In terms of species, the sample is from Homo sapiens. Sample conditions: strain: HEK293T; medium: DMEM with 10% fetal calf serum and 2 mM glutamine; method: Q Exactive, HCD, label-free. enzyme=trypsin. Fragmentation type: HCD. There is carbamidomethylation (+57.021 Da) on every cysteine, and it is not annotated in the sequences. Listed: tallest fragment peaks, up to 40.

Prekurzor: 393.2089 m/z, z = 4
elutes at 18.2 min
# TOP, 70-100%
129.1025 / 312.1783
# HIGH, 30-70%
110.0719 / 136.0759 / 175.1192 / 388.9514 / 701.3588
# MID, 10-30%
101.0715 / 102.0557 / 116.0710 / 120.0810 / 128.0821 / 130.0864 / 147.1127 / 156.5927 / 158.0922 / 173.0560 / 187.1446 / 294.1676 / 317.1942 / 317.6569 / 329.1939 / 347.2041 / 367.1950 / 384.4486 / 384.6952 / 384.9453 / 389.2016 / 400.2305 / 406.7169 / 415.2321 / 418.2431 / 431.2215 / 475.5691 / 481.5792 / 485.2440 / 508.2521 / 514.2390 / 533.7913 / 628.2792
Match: KSTLRDQINSDHR
Probability: 90%
Monoisotopic mass: 1568.8019 Da; Mass error: +2.9 ppm; Precursor neutral mass: 1568.806 Da
Annotated peaks:
immonium Q 101.0715
immonium H 110.0719
y2++ 156.5927
y1-NH3+ 158.0922
y1+ 175.1192
y2-H2O+ 294.1676
y2+ 312.1783
precursor-NH3++++ 388.9514
precursor-NH3++++ M+1 389.2016
b7-NH3++ 406.7169
b7++ 415.2321
y4+ 514.2390
y5+ 628.2792